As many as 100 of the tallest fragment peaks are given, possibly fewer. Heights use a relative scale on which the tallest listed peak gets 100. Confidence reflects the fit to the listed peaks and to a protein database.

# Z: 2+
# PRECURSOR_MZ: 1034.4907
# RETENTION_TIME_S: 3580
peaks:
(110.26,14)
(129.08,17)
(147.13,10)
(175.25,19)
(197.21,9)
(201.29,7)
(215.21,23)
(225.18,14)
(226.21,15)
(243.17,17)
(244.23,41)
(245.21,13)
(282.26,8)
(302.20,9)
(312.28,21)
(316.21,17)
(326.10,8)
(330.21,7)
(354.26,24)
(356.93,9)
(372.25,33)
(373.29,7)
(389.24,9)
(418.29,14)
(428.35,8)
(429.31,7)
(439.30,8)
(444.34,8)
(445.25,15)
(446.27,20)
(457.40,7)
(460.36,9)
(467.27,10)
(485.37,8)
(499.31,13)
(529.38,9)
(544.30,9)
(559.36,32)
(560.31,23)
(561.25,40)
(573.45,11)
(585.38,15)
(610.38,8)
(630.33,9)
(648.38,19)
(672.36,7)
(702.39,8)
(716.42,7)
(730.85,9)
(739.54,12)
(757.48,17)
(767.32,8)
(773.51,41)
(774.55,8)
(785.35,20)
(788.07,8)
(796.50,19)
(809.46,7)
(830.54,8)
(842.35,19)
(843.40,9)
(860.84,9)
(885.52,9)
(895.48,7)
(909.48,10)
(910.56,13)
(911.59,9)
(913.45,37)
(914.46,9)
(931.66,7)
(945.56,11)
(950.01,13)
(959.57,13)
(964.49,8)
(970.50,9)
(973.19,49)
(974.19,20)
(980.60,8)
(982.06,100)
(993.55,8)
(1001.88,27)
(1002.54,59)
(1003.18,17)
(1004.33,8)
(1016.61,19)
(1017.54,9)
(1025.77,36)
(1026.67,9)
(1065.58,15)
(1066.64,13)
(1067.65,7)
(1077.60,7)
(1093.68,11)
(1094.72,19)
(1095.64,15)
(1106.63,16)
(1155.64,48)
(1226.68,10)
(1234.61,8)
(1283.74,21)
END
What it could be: {"QGTHDSHGAPLGDAEIALTR and a sodium ion in place of a proton (+21.982 Da), position not fixed by the fragments": "very likely"}
Observed mass: 2066.967 Da
Peak annotations: 110.26 immonium H | 175.25 y1 | 372.25 y3-17 | 373.29 y3-17 13C | 389.24 y3 | 460.36 y4 | 544.30 b5-17 | 561.25 b5 | 573.45 y5 | 630.33 b6-18 | 648.38 b6 | 702.39 y6 | 767.32 b7-18 | 773.51 y7 | 774.55 y7 13C | 785.35 b7 | 842.35 b8 | 843.40 b8 13C | 895.48 b9-18 | 913.45 b9 | 914.46 b9 13C | 945.56 y9 | 970.50 y19^2+ | 1025.77 prec-18^2+ | 1155.64 y11 | 1226.68 y12 | 1283.74 y13

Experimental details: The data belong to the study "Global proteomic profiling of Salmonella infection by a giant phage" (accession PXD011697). Recorded for this sample: organism: Salmonella enterica serovar Typhimurium; material: cells; medium: M9CA medium with glucose. Proteins were subjected to digestion with trypsin. The mass spectrometer used for acquisition was Orbitrap Fusion Lumos. Fragments were measured at unit resolution, so match them within 0.5 m/z.